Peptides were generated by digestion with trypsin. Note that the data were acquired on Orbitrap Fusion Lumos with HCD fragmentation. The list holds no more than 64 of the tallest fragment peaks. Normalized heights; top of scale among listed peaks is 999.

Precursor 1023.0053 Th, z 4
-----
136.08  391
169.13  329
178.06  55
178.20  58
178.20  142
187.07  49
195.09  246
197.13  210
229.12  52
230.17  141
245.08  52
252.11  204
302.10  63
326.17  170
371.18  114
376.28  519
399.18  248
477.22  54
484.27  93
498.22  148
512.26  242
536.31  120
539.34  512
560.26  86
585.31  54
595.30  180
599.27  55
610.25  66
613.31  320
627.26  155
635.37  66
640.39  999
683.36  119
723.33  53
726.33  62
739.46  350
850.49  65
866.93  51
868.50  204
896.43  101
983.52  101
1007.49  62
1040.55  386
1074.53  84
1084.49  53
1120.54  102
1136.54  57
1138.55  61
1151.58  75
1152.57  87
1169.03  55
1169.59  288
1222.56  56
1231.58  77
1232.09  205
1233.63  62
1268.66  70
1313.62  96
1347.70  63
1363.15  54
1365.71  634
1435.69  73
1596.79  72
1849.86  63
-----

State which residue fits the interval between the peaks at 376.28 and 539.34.
The step is 163.06; tyrosine (Y) has residue mass 163.06 and matches it.

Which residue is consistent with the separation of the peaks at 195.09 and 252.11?
The peaks are 57.02 apart, matching glycine (G) with residue mass 57.02.

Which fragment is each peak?
376.28 -> y1 +K[TMT6plex], 539.34 -> y2 +Y, 640.39 -> y3 +T, 739.46 -> y4 +V, 868.50 -> y5 +E, 983.52 -> y6 +D, 1040.55 -> y7 +G, 1169.59 -> y8 +E, 1268.66 -> y9 +V, 1365.71 -> y10 +P, 683.36 -> y10++, 195.09 -> b2 +GH, 252.11 -> b3 +G, 399.18 -> b4 +F, 512.26 -> b5 +I, 613.31 -> b6 +T, 896.43 -> b9 +PAD, 477.22 -> b10++ +G, 866.93 -> b17++, 1138.55 -> b22++, 1231.58 -> b24++ +GE, 850.49 -> y5-H2O, 1151.58 -> y8-H2O, 1347.70 -> y10-H2O, 595.30 -> b6-H2O, 371.18 -> a4, 484.27 -> a5, 585.31 -> a6, 169.13 -> int VP-CO, 187.07 -> int AD, 197.13 -> int VP, 229.12 -> int DI, 245.08 -> int DE, 302.10 -> int EGD, 326.17 -> int PDI, 498.22 -> int PVEGD, 627.26 -> int PVEGDE, 136.08 -> immonium Y, 230.17 -> cleaved tag, 1152.57 -> y8-H2O isotope, 1232.09 -> b24++ isotope

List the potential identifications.
GHGFITPADGGPDIFLHISDVEGEYVPVEGDEVTYK[TMT6plex]
Est. probability: 0.99
Other candidates: none